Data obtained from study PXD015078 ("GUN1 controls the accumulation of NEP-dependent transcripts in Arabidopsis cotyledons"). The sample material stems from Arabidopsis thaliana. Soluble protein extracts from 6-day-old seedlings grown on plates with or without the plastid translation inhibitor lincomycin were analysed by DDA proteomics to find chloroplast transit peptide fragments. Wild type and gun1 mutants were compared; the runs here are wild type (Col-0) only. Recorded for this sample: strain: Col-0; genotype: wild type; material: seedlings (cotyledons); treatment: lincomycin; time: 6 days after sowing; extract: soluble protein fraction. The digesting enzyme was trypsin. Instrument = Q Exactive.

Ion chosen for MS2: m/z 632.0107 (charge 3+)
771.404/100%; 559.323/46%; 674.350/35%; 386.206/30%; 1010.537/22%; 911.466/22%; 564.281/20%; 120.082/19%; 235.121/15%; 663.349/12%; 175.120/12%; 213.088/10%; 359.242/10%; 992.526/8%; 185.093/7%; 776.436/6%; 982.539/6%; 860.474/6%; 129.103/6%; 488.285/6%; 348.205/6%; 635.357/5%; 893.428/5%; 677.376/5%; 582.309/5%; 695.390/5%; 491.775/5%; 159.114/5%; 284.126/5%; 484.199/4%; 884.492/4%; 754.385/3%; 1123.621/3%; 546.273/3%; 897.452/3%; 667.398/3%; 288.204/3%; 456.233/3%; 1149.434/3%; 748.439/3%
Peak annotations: 120.082 immonium F; 175.120 y1; 185.093 internal-PD-CO; 213.088 internal-PD; 235.121 internal-PH; 284.126 internal-PDA; 288.204 y2; 348.205 internal-IPH; 359.242 y3; 386.206 y7++; 456.233 b8++; 488.285 y4; 559.323 y5; 564.281 internal-PHITD; 582.309 b5; 663.349 internal-PHITDV; 667.398 a6; 674.350 y6; 677.376 b6-H2O; 695.390 b6; 771.404 y7; 884.492 y8; 911.466 b8; 982.539 a9; 992.526 b9-H2O; 1010.537 b9; 1123.621 b10
Peptide matches:
#1 FSIPHITDVLPDAEAIR 99%
Monoisotopic mass: 1892.9996 Da; Mass error: +5.6 ppm; Observed mass: 1893.010 Da; Order not shown by the fragments: F1-H5, T7-D8